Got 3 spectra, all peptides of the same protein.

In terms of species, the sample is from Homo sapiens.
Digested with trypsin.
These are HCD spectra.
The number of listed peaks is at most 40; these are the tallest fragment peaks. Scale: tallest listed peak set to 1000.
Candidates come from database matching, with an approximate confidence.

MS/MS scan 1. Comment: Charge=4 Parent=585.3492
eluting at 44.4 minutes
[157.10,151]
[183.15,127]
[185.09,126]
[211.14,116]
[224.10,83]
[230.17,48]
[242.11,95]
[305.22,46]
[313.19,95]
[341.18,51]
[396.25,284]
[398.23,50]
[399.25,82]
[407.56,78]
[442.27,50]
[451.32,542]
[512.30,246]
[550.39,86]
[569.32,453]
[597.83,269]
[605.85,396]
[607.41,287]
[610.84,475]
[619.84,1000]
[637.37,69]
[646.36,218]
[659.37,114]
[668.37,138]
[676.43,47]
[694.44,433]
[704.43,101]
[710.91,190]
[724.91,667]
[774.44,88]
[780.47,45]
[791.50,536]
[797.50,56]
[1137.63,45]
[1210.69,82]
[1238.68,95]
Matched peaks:
y1 +K[+304.2071]: 451.32
y2 +V: 550.39
y3 +G: 607.41
y4 +S: 694.44
y5 +P: 791.50
y5 2+: 396.25
b5: 797.50
b5 2+: 399.25
b7 2+ +PE: 512.30
b8 +N: 1137.63
b8 2+: 569.32
b9 +T: 1238.68
b9 2+: 619.84
b10 2+ +P: 668.37
b11 2+ +L: 724.91
b12 2+ +V: 774.44
y4-H2O: 676.43
b5-NH3: 780.47
b9-H2O 2+: 610.84
b10-H2O 2+: 659.37
a9: 1210.69
int. GV: 157.10
int. PL-CO: 183.15
int. PS: 185.09
int. PL: 211.14
int. PSG-H2O: 224.10
int. PSG: 242.11
int. VPSG: 341.18
intact tag: 305.22
Matches:
1. [+304.2071]-RPPAAPENTPLVPSGVK[+304.2071] (prob. 0.99)

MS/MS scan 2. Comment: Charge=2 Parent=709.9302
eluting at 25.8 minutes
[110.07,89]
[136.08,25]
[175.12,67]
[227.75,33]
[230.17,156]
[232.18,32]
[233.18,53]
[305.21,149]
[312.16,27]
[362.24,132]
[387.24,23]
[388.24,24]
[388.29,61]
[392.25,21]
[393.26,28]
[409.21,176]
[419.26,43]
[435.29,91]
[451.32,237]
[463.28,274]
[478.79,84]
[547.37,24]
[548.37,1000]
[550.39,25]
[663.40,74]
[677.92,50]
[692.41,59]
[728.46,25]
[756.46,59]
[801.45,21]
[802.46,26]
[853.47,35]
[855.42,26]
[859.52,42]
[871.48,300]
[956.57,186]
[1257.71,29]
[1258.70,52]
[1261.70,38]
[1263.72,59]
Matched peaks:
y1 +K[+304.2071]: 451.32
y2 +P: 548.37
y3 +D: 663.40
y5 +PV: 859.52
y6 +P: 956.57
y6 2+: 478.79
b1 +[+304.2071]-G: 362.24
b2 +T: 463.28
b5 +PPV: 756.46
b6 +D: 871.48
b6-H2O: 853.47
a2: 435.29
a5: 728.46
int. PVD: 312.16
int. PPVD: 409.21
intact tag: 305.21
Matches:
1. [+304.2071]-GTPPVDPK[+304.2071] (prob. 0.99)

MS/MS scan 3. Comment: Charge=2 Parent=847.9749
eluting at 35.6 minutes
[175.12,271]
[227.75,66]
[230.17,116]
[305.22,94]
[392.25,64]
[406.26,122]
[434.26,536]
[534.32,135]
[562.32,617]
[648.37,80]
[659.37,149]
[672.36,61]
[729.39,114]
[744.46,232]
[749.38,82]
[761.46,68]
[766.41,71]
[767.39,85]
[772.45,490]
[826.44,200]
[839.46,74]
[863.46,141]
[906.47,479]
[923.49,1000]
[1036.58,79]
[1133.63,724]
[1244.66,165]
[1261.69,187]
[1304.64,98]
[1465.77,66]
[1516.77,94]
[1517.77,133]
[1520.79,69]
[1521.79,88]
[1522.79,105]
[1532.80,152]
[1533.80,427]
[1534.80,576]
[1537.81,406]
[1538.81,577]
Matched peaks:
y1 +R: 175.12
y6: 672.36
y7 +G: 729.39
y8 +P: 826.44
y9 +P: 923.49
y10 +L: 1036.58
y11 +P: 1133.63
y12 +Q: 1261.69
b1 +[+304.2071]-E: 434.26
b2 +Q: 562.32
b3 +P: 659.37
b4 +L: 772.45
y9-NH3: 906.47
y12-NH3: 1244.66
a1: 406.26
a2: 534.32
a4: 744.46
precursor-NH3 2+: 839.46
intact tag: 305.22
Matches:
1. [+304.2071]-EQPLPPGPIGTER (prob. 0.99)

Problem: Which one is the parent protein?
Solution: Protein PRRC2A (PRRC2A, P48634).